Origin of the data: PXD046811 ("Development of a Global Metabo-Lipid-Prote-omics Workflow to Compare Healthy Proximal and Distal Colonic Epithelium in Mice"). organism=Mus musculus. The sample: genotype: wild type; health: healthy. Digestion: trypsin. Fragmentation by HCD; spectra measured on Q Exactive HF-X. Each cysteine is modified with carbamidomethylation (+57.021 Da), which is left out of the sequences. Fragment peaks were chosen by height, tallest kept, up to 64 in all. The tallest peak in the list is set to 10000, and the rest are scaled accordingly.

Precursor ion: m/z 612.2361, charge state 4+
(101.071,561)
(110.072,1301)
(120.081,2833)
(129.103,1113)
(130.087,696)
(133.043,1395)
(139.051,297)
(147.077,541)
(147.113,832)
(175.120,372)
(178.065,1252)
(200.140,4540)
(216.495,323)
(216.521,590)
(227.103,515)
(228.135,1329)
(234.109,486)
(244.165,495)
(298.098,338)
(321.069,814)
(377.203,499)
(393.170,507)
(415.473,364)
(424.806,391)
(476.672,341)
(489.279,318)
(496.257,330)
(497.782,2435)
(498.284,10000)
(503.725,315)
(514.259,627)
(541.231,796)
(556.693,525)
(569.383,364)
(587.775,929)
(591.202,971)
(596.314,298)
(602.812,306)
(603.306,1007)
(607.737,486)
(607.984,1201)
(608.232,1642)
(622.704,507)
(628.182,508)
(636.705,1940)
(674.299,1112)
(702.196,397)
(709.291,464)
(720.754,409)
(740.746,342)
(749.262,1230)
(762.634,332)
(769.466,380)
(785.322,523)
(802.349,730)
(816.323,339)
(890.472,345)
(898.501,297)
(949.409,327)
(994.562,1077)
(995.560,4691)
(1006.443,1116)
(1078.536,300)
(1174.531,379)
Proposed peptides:
#1 CCEDHIHCCPAGFQCHTEK (99%)
Backbone bonds with an ion: 14 of 18
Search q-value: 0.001
Protein: Progranulin (Grn, P28798)
Location: 312-330
Measured neutral mass: 2444.915 Da
Termini: one end was not made by the enzyme
Order taken from the database: E3-H5, P10-A11, T17-E18
Fragment annotation:
- 120.081: imm(F)
- 636.705: b9^2
- 608.232: prec-17^4 iso1
- 133.043: a1
- 110.072: imm(H)
- 749.262: b12^2
- 607.984: prec-17^4
- 1006.443: y8
- 129.103: y1-18
- 674.299: y5
- 587.775: y10^2
- 147.113: y1
- 321.069: b2
- 802.349: y6
- 130.087: y1-17
- 514.259: y4
- 101.071: imm(Q)
- 556.693: b8^2
- 785.322: y6-17
- 393.170: y6-17^2
- 377.203: y3
- 607.737: prec-18^4
- 709.291: y17^3
- 720.754: b11^2
- 702.196: b5
- 424.806: b9^3
- 1174.531: y10
- 476.672: b7^2
- 816.323: y13^2
- 762.634: y18^3
- 496.257: y4-18
- 949.409: y7
- 503.725: y8^2